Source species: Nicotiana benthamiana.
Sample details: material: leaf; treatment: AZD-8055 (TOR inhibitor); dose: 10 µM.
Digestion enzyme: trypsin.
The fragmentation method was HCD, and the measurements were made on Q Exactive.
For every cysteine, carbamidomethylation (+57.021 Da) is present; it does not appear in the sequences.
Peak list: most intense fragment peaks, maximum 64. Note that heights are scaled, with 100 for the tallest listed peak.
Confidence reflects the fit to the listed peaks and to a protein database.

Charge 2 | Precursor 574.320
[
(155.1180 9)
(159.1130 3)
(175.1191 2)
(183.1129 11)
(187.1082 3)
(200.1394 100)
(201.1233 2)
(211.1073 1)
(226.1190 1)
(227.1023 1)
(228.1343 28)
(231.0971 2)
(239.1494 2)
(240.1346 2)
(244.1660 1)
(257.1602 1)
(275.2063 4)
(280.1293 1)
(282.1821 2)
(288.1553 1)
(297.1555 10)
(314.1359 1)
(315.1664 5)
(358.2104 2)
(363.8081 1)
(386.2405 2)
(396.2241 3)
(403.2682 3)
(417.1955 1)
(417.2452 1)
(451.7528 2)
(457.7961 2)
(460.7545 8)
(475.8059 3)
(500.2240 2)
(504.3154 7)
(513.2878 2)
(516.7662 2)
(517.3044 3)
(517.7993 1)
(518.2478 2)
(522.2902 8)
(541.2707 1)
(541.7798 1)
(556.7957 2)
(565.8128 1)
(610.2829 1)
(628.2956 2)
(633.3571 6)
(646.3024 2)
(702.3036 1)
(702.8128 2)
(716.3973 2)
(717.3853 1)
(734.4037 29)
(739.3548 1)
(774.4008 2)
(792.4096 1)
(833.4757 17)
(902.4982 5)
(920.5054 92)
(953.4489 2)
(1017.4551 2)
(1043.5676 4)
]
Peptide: NISVTETQKK [high]
Modified residues: none
Matched intensity: 83%
Protein: Uncharacterized protein At2g34160-like (LOC104222383, A0A1U7VVT8)
Precursor neutral mass: 1146.625 Da
Identified fragments: 159.11: internal SV-CO, 183.11: internal IS-H2O, 187.11: internal SV, 200.14: a2, 201.12: internal IS, 211.11: b2-NH3, 228.13: b2, 231.10: internal TE, 257.16: internal QK, 275.21: y2, 288.16: internal SVT, 297.16: b3-H2O, 315.17: b3, 358.21: internal TQK, 386.24: y3-NH3, 396.22: b4-H2O, 403.27: y3, 417.20: internal SVTE, 417.25: y7²⁺, 451.75: y8-H2O²⁺, 460.75: y8²⁺, 504.32: y4, 517.30: y9²⁺, 565.81: p-NH3²⁺, 633.36: y5, 716.40: y6-H2O, 717.39: y6-NH3, 734.40: y6, 833.48: y7, 902.50: y8-H2O, 920.51: y8